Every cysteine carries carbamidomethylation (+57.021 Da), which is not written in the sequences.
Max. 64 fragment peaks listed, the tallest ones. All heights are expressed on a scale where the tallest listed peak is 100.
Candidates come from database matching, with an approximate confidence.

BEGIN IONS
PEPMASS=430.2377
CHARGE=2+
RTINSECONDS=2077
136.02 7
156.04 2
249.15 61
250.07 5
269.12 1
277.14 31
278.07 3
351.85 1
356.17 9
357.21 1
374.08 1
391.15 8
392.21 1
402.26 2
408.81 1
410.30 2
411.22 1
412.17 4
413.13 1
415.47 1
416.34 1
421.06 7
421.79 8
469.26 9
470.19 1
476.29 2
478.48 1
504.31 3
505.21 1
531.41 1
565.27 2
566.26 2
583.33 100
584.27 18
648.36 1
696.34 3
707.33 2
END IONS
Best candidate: YINLSLH (secure, 99%)
Modifications: none
Molecular formula: C40H62N10O11
Error: +1.0 ppm
Intensity explained: 84%
Neutral mass: 858.461 Da
Stretches of unproven order: S5-H7
Assignments:
mz,ion
356.17,y(3)
469.26,y(4)
583.33,y(5)
696.34,y(6)
277.14,b(2)
391.15,b(3)
504.31,b(4)
566.26,y(5)-NH3
249.15,a(2)
476.29,a(4)
421.06,precursor-H2O^2+
357.21,y(3) isotope
392.21,b(3) isotope
470.19,y(4) isotope
505.21,b(4) isotope
584.27,y(5) isotope

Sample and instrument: Sample details: run type: standard; material: synthetic tryptic peptide pool. Measured on Orbitrap Fusion ETD (CID). MS2 resolution: low (0.5 m/z tolerance). Origin: chemical peptide synthesis.